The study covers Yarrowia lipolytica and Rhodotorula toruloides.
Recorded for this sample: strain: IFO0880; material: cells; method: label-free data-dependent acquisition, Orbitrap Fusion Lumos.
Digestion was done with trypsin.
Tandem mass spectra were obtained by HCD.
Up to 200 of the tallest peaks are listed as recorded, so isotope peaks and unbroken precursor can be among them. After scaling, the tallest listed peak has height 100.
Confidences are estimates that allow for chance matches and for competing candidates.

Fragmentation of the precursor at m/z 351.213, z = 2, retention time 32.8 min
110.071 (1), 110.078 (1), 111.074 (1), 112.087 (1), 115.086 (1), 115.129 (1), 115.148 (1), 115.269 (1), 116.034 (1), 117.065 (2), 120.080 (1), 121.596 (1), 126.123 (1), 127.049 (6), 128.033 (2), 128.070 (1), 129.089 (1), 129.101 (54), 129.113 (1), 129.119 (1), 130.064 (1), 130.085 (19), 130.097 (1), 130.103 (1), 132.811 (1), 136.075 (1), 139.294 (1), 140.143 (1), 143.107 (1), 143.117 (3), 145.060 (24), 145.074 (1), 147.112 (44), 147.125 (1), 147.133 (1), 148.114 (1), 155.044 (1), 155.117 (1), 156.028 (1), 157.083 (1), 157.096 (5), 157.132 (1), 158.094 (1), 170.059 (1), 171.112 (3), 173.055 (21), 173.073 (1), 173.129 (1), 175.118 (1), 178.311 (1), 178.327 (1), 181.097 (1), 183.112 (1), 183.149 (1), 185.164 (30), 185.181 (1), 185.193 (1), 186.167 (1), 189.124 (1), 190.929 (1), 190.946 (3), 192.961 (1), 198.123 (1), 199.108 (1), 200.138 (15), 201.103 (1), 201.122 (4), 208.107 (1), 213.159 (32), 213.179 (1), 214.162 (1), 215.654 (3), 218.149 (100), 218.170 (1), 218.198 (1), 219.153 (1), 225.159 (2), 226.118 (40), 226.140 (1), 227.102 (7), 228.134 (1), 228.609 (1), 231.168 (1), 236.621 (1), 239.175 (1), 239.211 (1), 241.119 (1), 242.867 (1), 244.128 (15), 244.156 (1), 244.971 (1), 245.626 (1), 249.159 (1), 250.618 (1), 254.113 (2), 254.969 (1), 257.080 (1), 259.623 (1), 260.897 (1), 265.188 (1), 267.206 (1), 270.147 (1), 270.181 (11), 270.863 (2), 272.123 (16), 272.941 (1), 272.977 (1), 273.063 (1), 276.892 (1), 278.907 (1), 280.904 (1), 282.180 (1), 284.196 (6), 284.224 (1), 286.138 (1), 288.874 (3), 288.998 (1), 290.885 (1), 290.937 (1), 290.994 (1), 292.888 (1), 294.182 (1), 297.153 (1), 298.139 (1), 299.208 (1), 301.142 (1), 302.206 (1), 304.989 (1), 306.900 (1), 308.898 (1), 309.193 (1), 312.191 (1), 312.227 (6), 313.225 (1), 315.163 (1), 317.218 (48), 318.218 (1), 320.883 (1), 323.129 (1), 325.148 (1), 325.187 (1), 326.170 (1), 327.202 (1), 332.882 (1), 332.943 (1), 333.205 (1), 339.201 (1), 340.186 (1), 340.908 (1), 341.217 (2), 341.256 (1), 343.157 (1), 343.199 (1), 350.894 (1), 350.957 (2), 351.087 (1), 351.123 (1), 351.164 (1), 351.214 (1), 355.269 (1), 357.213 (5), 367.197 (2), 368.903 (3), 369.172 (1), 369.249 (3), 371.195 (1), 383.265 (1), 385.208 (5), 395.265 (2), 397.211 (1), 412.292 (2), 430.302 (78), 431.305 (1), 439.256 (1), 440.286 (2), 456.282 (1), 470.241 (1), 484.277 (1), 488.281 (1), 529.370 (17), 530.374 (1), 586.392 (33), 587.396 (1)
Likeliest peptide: DGVLVAK
Certainty: confident
Mods: none; Molecular formula: C31H56N8O10; Bonds covered: 6 of 6; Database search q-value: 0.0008; Order not shown by the fragments: none
Fragment annotation: y1-H2O = 129.101, y1-NH3 = 130.085, int(VA-CO) = 143.117, a2 = 145.060, y1 = 147.112, y1 M+1 = 148.114, b2-H2O = 155.044, int(GV) = 157.096, int(VA) = 171.112, b2 = 173.055, int(VL-CO) = 185.164, int(VL-CO) M+1 = 186.167, y2-H2O = 200.138, y2-NH3 = 201.122, int(VL) = 213.159, int(VL) M+1 = 214.162, y4 2+ = 215.654, y2 = 218.149, y2 M+1 = 219.153, a3 = 244.128, b3-H2O = 254.113, y5 2+ = 265.188, int(GVL) = 270.181, b3 = 272.123, int(LVA) = 284.196, y3-H2O = 299.208, int(VLV) = 312.227, y3 = 317.218, y3 M+1 = 318.218, p 2+ = 351.214, a4 = 357.213, b4-H2O = 367.197, int(GVLV) = 369.249, int(VLVA) = 383.265, b4 = 385.208, y4-H2O = 412.292, y4 = 430.302, y4 M+1 = 431.305, a5 = 456.282, b5 = 484.277, y5 = 529.370, y5 M+1 = 530.374, y6 = 586.392, y6 M+1 = 587.396